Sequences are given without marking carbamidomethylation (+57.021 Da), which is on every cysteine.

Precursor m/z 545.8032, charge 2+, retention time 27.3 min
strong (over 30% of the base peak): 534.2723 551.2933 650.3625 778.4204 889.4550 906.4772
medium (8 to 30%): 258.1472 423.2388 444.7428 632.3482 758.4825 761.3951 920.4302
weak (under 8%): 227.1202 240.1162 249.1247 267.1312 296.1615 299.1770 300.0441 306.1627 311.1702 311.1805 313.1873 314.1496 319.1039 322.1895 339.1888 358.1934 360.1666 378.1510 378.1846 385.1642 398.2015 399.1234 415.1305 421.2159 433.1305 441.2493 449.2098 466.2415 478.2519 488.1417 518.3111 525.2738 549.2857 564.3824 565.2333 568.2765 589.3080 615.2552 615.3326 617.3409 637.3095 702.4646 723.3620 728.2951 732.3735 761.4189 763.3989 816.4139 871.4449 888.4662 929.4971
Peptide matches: {"AIQQVQTFR": 0.99}
Elemental formula: C48H79N15O14
Monoisotopic mass: 1089.5931 Da
Error: -1.1 ppm
Explained intensity: 65%
Backbone bonds with an ion: 6 of 8
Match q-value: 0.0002
From protein: Adenylyl cyclase-associated protein (cap1, A0A8C9XIH5)
Order taken from the database: A1-I2, F8-R9
Fragment matches:
y2 +FR: 322.1895
y3 +T: 423.2388
y4 +Q: 551.2933
y5 +V: 650.3625
y6 +Q: 778.4204
y7 +Q: 906.4772
b3 +AIQ: 313.1873
b4 +Q: 441.2493
y4-NH3: 534.2723
y5-H2O: 632.3482
y6-NH3: 761.3951
y7-H2O: 888.4662
y7-NH3: 889.4550
y7-H2O^2: 444.7428
b3-NH3: 296.1615
int(TF): 249.1247

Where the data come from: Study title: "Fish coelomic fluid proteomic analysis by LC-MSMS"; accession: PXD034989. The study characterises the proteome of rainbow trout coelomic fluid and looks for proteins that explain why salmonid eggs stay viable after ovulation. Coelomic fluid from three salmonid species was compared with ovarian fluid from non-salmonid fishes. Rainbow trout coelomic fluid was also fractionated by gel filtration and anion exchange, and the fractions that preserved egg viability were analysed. Proteins were cut into peptides with trypsin. Data were collected on timsTOF Pro.